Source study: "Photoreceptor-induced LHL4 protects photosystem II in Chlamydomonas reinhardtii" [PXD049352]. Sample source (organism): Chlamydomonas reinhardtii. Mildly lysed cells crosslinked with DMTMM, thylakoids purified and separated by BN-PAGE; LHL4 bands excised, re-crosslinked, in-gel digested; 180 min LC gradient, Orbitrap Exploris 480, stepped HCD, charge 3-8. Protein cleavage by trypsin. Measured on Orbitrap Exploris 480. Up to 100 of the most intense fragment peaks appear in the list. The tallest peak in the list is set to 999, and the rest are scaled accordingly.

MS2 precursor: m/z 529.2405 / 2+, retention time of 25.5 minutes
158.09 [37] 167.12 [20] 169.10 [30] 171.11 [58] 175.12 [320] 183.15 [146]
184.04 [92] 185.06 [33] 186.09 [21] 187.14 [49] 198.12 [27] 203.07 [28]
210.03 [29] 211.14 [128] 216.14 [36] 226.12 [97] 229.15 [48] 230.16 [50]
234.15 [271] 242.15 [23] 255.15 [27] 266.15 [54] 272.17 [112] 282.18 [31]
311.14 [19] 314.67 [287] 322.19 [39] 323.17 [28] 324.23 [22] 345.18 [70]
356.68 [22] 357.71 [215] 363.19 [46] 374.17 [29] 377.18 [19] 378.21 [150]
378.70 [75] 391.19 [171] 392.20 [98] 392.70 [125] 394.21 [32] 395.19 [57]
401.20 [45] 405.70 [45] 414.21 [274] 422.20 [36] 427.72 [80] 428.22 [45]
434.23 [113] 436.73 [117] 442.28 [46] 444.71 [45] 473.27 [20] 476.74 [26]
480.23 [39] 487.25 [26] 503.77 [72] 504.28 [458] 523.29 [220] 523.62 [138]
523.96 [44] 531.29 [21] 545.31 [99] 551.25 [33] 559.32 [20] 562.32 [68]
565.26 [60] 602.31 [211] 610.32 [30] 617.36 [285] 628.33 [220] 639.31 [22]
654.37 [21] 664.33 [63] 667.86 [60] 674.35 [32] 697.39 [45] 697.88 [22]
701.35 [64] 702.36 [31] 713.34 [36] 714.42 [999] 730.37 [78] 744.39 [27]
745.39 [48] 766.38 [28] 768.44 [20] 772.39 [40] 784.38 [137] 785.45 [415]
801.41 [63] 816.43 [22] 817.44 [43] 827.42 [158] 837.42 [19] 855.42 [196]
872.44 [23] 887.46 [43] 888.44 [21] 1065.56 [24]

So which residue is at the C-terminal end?
That is arginine (R).

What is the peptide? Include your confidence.
#1 DDPQC[Carbamidomethyl]AVPR	confident

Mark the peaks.
y1-NH3	158.09
y1	175.12
a2	203.07
y2-NH3	255.15
y2	272.17
y7-NH3^2	405.70
y7^2	414.21
y4	442.28
y5	602.31
y6-NH3	713.34
y6	730.37
y7	827.42